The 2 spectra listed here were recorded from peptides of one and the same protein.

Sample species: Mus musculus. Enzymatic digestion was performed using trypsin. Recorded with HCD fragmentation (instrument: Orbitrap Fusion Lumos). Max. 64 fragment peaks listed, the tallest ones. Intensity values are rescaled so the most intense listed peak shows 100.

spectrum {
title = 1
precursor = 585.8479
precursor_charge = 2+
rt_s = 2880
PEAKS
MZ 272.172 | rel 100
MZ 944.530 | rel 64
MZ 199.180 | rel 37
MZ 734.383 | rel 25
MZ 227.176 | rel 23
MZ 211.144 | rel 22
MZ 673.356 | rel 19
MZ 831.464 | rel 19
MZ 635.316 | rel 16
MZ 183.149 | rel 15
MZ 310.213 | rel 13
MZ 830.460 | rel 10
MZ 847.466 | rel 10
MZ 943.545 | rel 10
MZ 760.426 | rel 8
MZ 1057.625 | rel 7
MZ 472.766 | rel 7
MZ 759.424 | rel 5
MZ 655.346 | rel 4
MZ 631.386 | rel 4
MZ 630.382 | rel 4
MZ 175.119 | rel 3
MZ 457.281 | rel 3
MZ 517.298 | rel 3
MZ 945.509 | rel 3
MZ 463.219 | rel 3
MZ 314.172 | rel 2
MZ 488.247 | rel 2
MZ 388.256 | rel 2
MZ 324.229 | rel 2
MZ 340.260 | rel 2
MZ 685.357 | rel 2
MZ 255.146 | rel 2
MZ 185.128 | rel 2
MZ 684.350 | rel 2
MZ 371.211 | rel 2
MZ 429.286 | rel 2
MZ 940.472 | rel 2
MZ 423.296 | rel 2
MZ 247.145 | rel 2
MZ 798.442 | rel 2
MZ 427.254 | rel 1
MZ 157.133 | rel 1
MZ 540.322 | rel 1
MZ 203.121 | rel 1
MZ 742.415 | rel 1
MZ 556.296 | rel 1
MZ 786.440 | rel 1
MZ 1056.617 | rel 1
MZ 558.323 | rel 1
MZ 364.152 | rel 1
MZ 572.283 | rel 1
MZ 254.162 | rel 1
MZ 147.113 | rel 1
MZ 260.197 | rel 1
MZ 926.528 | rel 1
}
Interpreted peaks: 175.12 is y1 +R | 272.17 is y2 +P | 488.25 is y4 +TD | 635.32 is y5 +F | 734.38 is y6 +V | 847.47 is y7 +L | 944.53 is y8 +P | 472.77 is y8 2+ | 227.18 is b2 +IL | 324.23 is b3 +P | 254.16 is y2-H2O | 255.15 is y2-NH3 | 199.18 is a2 | 183.15 is int. LP-CO | 211.14 is int. LP | 247.15 is int. VF | 310.21 is int. PLV | 364.15 is int. FTD | 423.30 is int. LPLV | 457.28 is int. PLVF | 463.22 is int. VFTD | 673.36 is int. PLVFTD
Interpretation: ILPLVFTDPR (0.99)

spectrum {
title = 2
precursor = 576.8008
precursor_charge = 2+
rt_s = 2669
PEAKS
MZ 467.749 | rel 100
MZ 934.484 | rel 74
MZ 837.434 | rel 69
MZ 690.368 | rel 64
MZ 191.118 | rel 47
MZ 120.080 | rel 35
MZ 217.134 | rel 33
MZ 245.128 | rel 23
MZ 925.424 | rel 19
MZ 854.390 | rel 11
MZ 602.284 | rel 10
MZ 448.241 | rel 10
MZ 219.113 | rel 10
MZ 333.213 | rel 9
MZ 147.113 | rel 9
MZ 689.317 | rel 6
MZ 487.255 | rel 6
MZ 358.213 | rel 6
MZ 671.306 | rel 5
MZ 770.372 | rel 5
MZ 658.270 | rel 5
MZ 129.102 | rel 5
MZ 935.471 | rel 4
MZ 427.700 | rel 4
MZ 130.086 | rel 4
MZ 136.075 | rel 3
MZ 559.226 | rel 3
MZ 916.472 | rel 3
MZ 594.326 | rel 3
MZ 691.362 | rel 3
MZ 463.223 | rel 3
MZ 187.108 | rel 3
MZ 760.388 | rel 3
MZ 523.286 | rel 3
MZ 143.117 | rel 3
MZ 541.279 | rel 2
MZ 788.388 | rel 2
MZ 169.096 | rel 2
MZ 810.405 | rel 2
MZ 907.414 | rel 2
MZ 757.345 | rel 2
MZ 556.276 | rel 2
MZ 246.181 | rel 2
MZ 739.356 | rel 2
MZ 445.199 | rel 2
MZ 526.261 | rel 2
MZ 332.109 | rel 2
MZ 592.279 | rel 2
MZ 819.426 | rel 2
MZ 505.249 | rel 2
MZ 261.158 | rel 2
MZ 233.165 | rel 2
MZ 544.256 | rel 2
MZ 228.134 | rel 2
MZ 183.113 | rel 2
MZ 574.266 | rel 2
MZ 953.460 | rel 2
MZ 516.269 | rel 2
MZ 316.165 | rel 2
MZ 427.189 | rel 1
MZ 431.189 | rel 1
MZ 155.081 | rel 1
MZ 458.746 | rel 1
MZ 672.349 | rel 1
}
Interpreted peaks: 147.11 is y1 +K | 246.18 is y2 +V | 333.21 is y3 +S | 448.24 is y4 +D | 690.37 is y6 +LE | 837.43 is y7 +F | 934.48 is y8 +P | 467.75 is y8 2+ | 541.28 is y9 2+ +F | 219.11 is b2 +AF | 316.17 is b3 +P | 907.41 is b8 | 129.10 is y1-H2O | 130.09 is y1-NH3 | 672.35 is y6-H2O | 819.43 is y7-H2O | 916.47 is y8-H2O | 458.75 is y8-H2O 2+ | 191.12 is a2 | 169.10 is int. SV-H2O | 187.11 is int. SV | 217.13 is int. FP-CO | 233.17 is int. FL-CO | 245.13 is int. FP | 261.16 is int. FL | 332.11 is int. EDS | 358.21 is int. PFL | 487.26 is int. PFLE | 602.28 is int. PFLED | 689.32 is int. PFLEDS | 120.08 is immonium F
Interpretation: AFPFLEDSVK (0.98)

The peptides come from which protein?
Flavin-containing monooxygenase 5 (Fmo5, P97872).

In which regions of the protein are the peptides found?
AFPFLEDSVK (335-344), ILPLVFTDPR (449-458).

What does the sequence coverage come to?
4%, that is 20 of 533 residues.